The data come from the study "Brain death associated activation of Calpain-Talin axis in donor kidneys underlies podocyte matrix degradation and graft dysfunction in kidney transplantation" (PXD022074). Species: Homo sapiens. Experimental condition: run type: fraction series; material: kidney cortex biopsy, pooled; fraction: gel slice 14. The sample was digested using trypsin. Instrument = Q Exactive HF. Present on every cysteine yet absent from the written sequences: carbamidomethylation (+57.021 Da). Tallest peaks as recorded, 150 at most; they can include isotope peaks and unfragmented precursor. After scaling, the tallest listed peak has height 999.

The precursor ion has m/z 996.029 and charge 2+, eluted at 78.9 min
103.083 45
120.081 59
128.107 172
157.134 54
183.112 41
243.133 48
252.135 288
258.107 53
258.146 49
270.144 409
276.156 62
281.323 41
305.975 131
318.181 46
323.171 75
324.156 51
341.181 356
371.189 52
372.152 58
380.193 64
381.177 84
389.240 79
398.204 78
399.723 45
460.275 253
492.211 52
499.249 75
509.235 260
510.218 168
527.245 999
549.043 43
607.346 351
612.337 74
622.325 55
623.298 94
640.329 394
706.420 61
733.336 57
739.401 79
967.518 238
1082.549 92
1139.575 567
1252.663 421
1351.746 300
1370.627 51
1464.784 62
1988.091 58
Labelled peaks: 276.156 y2+, 389.240 y3+, 460.275 y4+, 607.346 y5+, 706.420 y6+, 967.518 y9+, 1082.549 y10+, 1139.575 y11+, 1252.663 y12+, 1351.746 y13+, 1464.784 y14+, 270.144 b2+, 341.181 b3+, 398.204 b4+, 527.245 b5+, 640.329 b6+, 739.401 b7+, 258.146 y2-H2O+, 252.135 b2-H2O+, 323.171 b3-H2O+, 324.156 b3-NH3+, 380.193 b4-H2O+, 381.177 b4-NH3+, 509.235 b5-H2O+, 510.218 b5-NH3+, 622.325 b6-H2O+, 623.298 b6-NH3+, 128.107 a1+, 499.249 a5+, 612.337 a6+, 243.133 internal-EI, 258.107 internal-AGE, 318.181 internal-VFA, 372.152 internal-NAGE, 120.081 imm(F)
Likeliest peptide: (+42.01)-LNAGEIVIGDGGFVFALEK (0.45); or other (0.55)
Observed mass: 1990.043 Da